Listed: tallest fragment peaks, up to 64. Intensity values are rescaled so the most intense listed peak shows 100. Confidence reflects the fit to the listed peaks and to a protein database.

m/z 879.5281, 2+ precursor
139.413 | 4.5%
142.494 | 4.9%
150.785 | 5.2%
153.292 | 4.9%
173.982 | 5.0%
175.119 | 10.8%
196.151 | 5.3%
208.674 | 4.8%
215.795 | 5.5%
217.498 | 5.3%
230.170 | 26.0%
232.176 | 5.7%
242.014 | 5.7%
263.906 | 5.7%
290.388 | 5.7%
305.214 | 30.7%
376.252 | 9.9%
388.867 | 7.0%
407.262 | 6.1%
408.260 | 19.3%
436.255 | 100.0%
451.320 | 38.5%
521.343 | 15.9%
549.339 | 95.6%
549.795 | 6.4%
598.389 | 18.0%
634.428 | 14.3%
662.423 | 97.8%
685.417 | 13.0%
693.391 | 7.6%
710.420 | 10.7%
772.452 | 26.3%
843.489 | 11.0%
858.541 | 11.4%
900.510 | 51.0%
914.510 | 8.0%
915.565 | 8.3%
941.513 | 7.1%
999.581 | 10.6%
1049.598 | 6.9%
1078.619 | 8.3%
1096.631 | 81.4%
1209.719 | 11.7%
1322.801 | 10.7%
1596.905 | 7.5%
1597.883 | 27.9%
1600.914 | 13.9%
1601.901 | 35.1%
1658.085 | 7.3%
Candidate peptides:
1. (tmtpro)-MILPVGASSFK(tmtpro) (99%)
Calculated monoisotopic mass: 1757.0407 Da
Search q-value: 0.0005
From protein: Beta-enolase (Eno3, P21550)
Residues: 169-179
Protein's organism: Mus musculus
Interpreted peaks:
139.413 | 4.5% = unknown
142.494 | 4.9% = unknown
150.785 | 5.2% = unknown
153.292 | 4.9% = unknown
173.982 | 5.0% = unknown
175.119 | 10.8% = unknown
196.151 | 5.3% = unknown
208.674 | 4.8% = unknown
215.795 | 5.5% = unknown
217.498 | 5.3% = unknown
230.170 | 26.0% = unknown
232.176 | 5.7% = unknown
242.014 | 5.7% = unknown
263.906 | 5.7% = unknown
290.388 | 5.7% = unknown
305.214 | 30.7% = cleaved tag
376.252 | 9.9% = unknown
388.867 | 7.0% = unknown
407.262 | 6.1% = unknown
408.260 | 19.3% = a1
436.255 | 100.0% = b1
451.320 | 38.5% = y1
521.343 | 15.9% = a2
549.339 | 95.6% = b2
549.795 | 6.4% = unknown
598.389 | 18.0% = y2
634.428 | 14.3% = a3
662.423 | 97.8% = b3
685.417 | 13.0% = y3
693.391 | 7.6% = unknown
710.420 | 10.7% = unknown
772.452 | 26.3% = y4
843.489 | 11.0% = y5
858.541 | 11.4% = b5
900.510 | 51.0% = y6
914.510 | 8.0% = unknown
915.565 | 8.3% = b6
941.513 | 7.1% = unknown
999.581 | 10.6% = y7
1049.598 | 6.9% = unknown
1078.619 | 8.3% = y8-H2O
1096.631 | 81.4% = y8
1209.719 | 11.7% = y9
1322.801 | 10.7% = y10
1596.905 | 7.5% = unknown
1597.883 | 27.9% = unknown
1600.914 | 13.9% = unknown
1601.901 | 35.1% = unknown
1658.085 | 7.3% = unknown

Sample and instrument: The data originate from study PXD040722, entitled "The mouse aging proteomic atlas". Species sampled: Mus musculus. Sample conditions: strain: C57BL/6J; genotype: wild type; mixed in run: ages 6, 15, 24 and 30 months. The proteins had been digested by trypsin. Analysis was carried out on Orbitrap Fusion Lumos.